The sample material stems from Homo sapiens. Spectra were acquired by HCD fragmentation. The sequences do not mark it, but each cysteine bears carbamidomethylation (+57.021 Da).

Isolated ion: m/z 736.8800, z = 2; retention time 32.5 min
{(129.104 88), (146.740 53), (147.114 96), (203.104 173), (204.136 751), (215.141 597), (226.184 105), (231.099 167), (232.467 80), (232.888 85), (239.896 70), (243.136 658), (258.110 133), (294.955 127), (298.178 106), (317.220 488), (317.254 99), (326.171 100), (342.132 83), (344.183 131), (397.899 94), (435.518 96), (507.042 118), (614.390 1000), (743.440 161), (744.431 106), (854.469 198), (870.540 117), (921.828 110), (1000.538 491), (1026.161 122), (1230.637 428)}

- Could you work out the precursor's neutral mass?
  In daltons, 1471.745, from (m/z − 1.00728) × 2.

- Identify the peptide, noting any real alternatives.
  LETEEQEPSIIGK
How sure: confident, 99%

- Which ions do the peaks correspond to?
  y1-18	129.104
y1	147.114
internal ET-28	203.104
y2	204.136
a2	215.141
internal ET	231.099
b2	243.136
internal EQ	258.110
internal PSI	298.178
y3	317.220
b3-18	326.171
b3	344.183
y6	614.390
y7	743.440
y8-17	854.469
y9	1000.538
y11	1230.637

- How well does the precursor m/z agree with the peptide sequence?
  Referenced to the computed m/z of 736.8776, the error is +3.3 ppm.

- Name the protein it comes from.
  Protein-glutamine gamma-glutamyltransferase E (TGM3, Q08188), residues 474 to 486.